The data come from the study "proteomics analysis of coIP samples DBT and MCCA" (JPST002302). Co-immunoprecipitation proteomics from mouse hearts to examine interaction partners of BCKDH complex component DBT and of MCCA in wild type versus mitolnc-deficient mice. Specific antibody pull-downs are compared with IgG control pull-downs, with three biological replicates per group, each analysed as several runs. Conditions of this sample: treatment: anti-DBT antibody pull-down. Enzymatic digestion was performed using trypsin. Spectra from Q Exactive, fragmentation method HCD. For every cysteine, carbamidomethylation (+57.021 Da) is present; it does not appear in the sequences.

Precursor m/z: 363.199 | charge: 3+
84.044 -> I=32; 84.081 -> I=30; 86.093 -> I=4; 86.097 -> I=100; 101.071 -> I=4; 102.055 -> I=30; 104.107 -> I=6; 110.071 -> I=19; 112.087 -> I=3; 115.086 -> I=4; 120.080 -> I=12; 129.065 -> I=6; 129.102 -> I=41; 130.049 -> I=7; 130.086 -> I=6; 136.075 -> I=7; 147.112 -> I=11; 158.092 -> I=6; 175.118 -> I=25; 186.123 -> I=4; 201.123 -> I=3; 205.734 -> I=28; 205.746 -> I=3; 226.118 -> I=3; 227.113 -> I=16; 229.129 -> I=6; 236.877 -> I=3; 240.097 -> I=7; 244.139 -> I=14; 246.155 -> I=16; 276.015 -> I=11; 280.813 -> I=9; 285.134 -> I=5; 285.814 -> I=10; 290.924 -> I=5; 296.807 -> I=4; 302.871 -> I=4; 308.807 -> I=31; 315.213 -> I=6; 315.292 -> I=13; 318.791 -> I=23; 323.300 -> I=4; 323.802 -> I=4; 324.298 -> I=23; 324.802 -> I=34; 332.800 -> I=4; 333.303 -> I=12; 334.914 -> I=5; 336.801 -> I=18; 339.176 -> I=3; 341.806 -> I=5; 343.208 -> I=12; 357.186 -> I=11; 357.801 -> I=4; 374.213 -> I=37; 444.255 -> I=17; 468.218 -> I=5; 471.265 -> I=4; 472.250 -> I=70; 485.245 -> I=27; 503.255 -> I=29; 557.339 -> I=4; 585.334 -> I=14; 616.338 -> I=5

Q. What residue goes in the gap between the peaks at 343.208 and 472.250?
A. The observed gap, 129.042, agrees with the residue mass of glutamate (E), 129.043.

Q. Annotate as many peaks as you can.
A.
| m/z | ion |
|---|---|
| 84.044 | Imm-E-H2O |
| 86.097 | Imm-L/I |
| 101.071 | Imm-Q |
| 102.055 | Imm-E |
| 112.087 | Imm-R-NH3 |
| 158.092 | y1-NH3 |
| 175.118 | y1 |
| 227.113 | b2-NH3 |
| 229.129 | y2-NH3 |
| 244.139 | b2 |
| 246.155 | y2 |
| 315.213 | a3 |
| 343.208 | b3 |
| 357.186 | y3-NH3 |
| 374.213 | y3 |
| 444.255 | a4 |
| 472.250 | b4 |
| 485.245 | y4-H2O |
| 503.255 | y4 |
| 557.339 | a5 |
| 585.334 | b5 |
| 616.338 | y5 |

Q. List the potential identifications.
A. SRVEIEQAR 99%

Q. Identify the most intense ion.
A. m/z 86.097 represents Imm-L/I, namely the immonium ion of leucine or isoleucine.

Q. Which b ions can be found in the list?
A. b2, b3, b4 and b5.

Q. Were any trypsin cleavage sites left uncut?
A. The missed-cleavage count is 1, with no cut after R2.

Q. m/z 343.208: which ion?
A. m/z 343.208 corresponds to b3, i.e. the first 3 residues (SRV), charge 1+.